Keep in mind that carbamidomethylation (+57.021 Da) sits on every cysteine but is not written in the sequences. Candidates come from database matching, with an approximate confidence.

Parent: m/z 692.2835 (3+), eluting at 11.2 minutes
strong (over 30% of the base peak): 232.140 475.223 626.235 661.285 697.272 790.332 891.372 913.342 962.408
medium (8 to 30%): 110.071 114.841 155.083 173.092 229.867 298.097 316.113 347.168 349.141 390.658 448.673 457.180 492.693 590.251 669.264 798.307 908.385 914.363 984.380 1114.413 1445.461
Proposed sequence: HCEAGAATDAEATEADGADGR (0.99)
Modified residues: only the fixed ones | Monoisotopic mass: 2073.8294 Da | Protein match: Protein adenylyltransferase SelO, mitochondrial (SELENOO, Q9BVL4) | Location: 628-648 | Stretches of unproven order: H1-C2, E3-A6, G17-A18, G20-R21
Labelled peaks: 110.071 = imm. H, 155.083 = internal-AT-H2O, 173.092 = internal-AT, 232.140 = y2, 298.097 = b2, 316.113 = internal-DAE, 347.168 = y3, 349.141 = b7 2+, 390.658 = b8-H2O 2+, 457.180 = b9 2+, 475.223 = y5, 492.693 = b10 2+, 590.251 = y6, 626.235 = b6, 661.285 = y7, 697.272 = b7, 790.332 = y8, 798.307 = b8, 891.372 = y9, 913.342 = b9, 962.408 = y10, 984.380 = b10

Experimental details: The sample derives from Homo sapiens. Experimental condition: method: Q Exactive, LC-MS/MS. Spectra were acquired by HCD fragmentation.